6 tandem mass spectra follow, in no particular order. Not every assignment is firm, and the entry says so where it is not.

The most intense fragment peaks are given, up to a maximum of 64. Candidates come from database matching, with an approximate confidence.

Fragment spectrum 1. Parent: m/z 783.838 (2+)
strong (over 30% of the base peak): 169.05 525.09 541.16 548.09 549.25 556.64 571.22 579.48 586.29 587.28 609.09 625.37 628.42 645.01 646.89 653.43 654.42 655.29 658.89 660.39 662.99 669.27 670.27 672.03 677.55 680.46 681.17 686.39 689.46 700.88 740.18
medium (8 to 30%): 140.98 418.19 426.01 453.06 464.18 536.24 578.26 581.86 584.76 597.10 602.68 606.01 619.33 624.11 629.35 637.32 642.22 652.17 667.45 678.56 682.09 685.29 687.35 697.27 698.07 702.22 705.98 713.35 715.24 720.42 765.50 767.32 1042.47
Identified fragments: y(4) = 418.19; b(6) = 571.22; y(6) = 586.29; y(6) M+1 = 587.28; y(7)-H3PO4 = 669.27; y(7) = 767.32; y(12)-H3PO4 = 1042.47
Interpretation: EEPASGSAAT(+79.97)PAAAEK
P(correct): 65%
Close rivals: EEPAS(+79.97)GSAATPAAAEK, 20%; EEPASGS(+79.97)AATPAAAEK, 15%

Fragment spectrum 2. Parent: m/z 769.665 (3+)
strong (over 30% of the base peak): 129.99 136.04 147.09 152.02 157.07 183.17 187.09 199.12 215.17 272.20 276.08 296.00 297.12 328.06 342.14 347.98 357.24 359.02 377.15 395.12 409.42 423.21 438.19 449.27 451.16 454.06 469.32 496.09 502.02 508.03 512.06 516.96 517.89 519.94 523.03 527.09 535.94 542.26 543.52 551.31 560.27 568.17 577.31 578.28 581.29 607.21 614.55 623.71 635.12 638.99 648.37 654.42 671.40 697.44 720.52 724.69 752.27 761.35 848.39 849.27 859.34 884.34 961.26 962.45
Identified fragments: y(1) = 147.09; y(2) = 276.08; y(3) = 377.15; y(5) = 577.31; y(5) M+1 = 578.28; y(6) = 648.37; y(7) = 761.35; y(8) = 848.39; b(10)-H3PO4 = 961.26
Interpretation: GS(+79.97)PTGSS(+79.97)PNNASELSLASLTEK
P(correct): 30%
Close rivals: GSPTGS(+79.97)S(+79.97)PNNASELSLASLTEK, 15%; GSPTGSS(+79.97)PNNAS(+79.97)ELSLASLTEK, 10%; GS(+79.97)PTGSSPNNAS(+79.97)ELSLASLTEK, 10%; another sequence or form, 35%

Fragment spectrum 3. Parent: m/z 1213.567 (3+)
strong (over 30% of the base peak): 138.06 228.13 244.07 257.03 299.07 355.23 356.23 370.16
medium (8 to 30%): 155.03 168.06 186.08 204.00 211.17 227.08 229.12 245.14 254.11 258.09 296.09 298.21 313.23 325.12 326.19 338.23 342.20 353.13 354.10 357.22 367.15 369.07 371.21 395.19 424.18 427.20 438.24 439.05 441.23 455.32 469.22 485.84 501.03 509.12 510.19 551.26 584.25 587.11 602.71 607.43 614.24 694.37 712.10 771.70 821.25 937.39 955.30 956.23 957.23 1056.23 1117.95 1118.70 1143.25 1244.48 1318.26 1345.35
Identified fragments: nothing assigned
Interpretation: unknown

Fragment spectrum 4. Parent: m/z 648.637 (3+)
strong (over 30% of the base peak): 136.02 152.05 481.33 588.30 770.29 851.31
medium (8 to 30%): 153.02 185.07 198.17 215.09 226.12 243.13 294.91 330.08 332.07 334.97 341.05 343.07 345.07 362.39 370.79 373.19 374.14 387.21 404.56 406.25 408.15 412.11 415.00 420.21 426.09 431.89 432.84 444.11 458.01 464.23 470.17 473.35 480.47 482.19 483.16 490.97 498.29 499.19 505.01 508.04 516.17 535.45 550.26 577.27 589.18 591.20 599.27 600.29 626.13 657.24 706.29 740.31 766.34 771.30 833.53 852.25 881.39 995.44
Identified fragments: a(2) or y(2)-NH3 = 215.09; b(2) = 243.13; b(6) 2+ = 362.39; y(4) = 420.21; b(5)-H2O = 577.27; y(6) = 588.30; y(6) M+1 = 589.18; y(7)-H3PO4 = 657.24; b(6)-NH3 = 706.29; b(7) or y(15) 2+ = 851.31
Interpretation: LEQHSQQPQLS(+79.97)PATSGR
P(correct): 99%
Close rivals: none

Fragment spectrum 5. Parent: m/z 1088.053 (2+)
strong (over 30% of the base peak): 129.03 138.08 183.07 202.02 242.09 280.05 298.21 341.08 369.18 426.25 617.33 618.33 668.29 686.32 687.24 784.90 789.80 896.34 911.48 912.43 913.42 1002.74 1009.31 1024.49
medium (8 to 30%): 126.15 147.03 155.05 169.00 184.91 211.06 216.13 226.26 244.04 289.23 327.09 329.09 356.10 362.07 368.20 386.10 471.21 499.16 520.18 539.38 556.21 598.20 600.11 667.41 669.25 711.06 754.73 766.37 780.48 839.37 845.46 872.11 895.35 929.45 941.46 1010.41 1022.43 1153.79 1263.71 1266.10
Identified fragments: nothing assigned
Interpretation: no confident match

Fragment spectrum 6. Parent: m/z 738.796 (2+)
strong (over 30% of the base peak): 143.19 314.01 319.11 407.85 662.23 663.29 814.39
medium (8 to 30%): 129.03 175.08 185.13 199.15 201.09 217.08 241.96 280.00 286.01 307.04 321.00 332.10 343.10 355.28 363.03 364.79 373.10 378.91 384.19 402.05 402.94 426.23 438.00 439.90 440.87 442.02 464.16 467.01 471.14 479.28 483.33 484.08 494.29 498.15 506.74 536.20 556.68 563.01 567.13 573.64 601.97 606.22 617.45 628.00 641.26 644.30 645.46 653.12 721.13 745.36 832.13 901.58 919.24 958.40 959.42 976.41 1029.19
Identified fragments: y(1) = 175.08; b(3)-H2O = 314.01; b(3) = 332.10; y(3) = 363.03; b(5)-H2O = 442.02; y(4) = 464.16; y(6)-H2O = 644.30; y(6) = 662.23; y(6) M+1 = 663.29; y(7)-H3PO4 = 745.36; b(9)-H3PO4 = 814.39; y(10)-H3PO4 = 976.41
Interpretation: DSEAGSST(+79.97)PTTSTR
P(correct): 85%
Close rivals: DSEAGSS(+79.97)TPTTSTR, 10%

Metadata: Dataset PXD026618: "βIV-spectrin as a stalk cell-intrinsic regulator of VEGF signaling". The sample material stems from Mus musculus. The study asks how the cytoskeletal protein betaIV-spectrin regulates sprouting angiogenesis and VEGF receptor 2 signaling. Proteomes and phosphoproteomes of control and betaIV-spectrin knockdown (shRNA) mouse embryonic endothelial cells were compared by label-free LC-MS/MS. Spectra were acquired on Orbitrap Fusion Lumos. Fragment tolerance: 0.5 m/z.